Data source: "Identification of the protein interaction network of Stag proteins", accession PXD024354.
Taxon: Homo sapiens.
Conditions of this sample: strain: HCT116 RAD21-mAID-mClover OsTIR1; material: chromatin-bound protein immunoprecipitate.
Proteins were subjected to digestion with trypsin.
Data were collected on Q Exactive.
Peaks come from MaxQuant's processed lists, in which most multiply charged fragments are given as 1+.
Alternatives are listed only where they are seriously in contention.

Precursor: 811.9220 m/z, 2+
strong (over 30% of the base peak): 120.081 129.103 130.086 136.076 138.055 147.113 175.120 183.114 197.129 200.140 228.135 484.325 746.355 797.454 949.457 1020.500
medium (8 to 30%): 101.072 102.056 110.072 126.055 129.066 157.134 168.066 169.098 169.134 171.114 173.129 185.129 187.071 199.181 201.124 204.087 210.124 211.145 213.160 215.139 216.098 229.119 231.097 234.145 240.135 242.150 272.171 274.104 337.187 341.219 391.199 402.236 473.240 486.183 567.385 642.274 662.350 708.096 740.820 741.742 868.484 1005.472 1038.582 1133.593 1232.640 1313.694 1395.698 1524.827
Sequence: (pyro)-QTSGEVGLAPTDPVLR [fairly confident, 90%]
Mods: cyclisation to pyroglutamate on the N-terminus
Elemental formula: C70H115N19O25
Explained intensity: 18%
Bonds covered: 6 of 15
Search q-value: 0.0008
Protein match: E3 ubiquitin-protein ligase RNF169 (RNF169, Q8NCN4)
Organism: Homo sapiens
Measured neutral mass: 1621.829 Da
Order taken from the database: Q1-E5, V6-G7, P10-D12, P13-L15
What each peak is:
ion	m/z
imm Q	101.072
imm E	102.056
y1+	175.120
y4+	484.325
b5+	486.183
b7+	642.274
y7+	797.454
y8+	868.484